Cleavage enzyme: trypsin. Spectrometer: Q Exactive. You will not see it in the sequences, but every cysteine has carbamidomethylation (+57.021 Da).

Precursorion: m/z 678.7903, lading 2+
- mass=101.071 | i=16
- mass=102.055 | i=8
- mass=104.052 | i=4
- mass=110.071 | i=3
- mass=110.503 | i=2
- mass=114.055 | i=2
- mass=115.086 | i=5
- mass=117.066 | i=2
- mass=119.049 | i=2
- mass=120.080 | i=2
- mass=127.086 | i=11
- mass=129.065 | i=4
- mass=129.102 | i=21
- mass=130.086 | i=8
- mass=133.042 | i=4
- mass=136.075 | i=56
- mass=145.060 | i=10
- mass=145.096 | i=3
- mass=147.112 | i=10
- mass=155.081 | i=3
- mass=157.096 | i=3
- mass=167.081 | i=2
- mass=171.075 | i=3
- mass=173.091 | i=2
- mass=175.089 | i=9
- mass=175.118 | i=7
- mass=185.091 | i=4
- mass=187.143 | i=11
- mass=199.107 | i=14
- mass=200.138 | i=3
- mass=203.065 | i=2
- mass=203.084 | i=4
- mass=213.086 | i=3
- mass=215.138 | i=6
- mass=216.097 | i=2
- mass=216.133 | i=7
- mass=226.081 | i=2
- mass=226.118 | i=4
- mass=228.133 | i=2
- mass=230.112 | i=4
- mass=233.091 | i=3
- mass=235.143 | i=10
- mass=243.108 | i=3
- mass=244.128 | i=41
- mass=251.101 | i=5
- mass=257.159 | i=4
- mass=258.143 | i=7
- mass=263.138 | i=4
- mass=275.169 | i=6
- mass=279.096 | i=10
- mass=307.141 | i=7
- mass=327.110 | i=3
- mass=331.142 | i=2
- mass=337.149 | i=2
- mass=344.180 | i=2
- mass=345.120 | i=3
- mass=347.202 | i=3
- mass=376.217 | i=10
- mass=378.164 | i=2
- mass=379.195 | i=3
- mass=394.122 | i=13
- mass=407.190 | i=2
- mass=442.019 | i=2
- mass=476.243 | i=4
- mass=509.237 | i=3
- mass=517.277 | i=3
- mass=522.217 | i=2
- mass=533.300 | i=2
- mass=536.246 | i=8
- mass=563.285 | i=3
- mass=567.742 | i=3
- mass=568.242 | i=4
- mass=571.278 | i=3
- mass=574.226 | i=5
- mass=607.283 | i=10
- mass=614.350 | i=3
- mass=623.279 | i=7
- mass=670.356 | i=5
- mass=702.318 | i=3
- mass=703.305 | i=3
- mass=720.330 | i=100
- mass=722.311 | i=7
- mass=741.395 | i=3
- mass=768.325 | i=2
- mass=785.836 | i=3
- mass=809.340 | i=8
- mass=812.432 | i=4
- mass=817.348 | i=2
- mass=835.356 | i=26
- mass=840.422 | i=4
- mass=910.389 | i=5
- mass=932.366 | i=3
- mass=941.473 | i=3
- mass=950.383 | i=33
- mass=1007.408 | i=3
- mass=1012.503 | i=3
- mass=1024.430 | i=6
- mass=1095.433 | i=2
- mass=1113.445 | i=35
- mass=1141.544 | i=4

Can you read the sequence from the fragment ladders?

The precursor has m/z 678.7903 and charge 2+, which gives a neutral mass of 1355.566 Da.

The y-ion series, read from the C-terminus, with a start of 19.018 (water plus a proton):
y1 147.112: +128.094 = K
y2 275.169: +128.057 = Q
y3 376.217: +101.048 = T
y4 536.246: +160.029 = C(+57.02)
y5 623.279: +87.033 = S
y6 720.330: +97.051 = P
y7 835.356: +115.026 = D
y8 950.383: +115.027 = D
y9 1113.445: +163.062 = Y
Interval from the last y ion to the full peptide (MH+): 243.13 = a gap, perhaps D + K, or R + S

b ladder as read from the N-terminus, with a proton (1.007) as the base:
b2 145.060: +144.053 = a gap, perhaps G + S
b3 244.128: +99.068 = V
b4 407.190: +163.062 = Y
b5 522.217: +115.027 = D

The steps fix [144.053 Da]VYDDPSCTQK, where a mass stands for residues that they leave open.

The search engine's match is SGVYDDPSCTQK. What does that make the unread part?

The gap of 144.053 is SG, calculated 144.053.
The peptide's calculated mass is 1355.566 Da.

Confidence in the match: 99%
Assigned peaks: imm Q 101.071, a2 117.066, y1-H2O 129.102, y1-NH3 130.086, imm C(cam) 133.042, imm Y 136.075, b2 145.060, y1 147.112, int GV 157.096, int PS-H2O 167.081, int PS 185.091, int DP 213.086, a3 216.133, b3-H2O 226.118, int TQ 230.112, int VY-CO 235.143, b3 244.128, int YD-CO 251.101, y2-H2O 257.159, y2-NH3 258.143, int VY 263.138, y2 275.169, int YD 279.096, int PSC-H2O 327.110, int PSC 345.120, y3 376.217, int VYD 378.164, a4 379.195, int YDD 394.122, b4 407.190, b5 522.217, y4 536.246, int PSCTQ 574.226, y5 623.279, y6-H2O 702.318, y6-NH3 703.305, y6 720.330, y7-H2O 817.348, y7 835.356, y8-H2O 932.366, y8 950.383, y9-H2O 1095.433, y9 1113.445
Likely interfering peptide: TIEAEAAHGTVTR [z=2] - y1 175.118, b2 215.138, b3 344.180, y5 533.300, y6 670.356, y7 741.395, y8 812.432, y9 941.473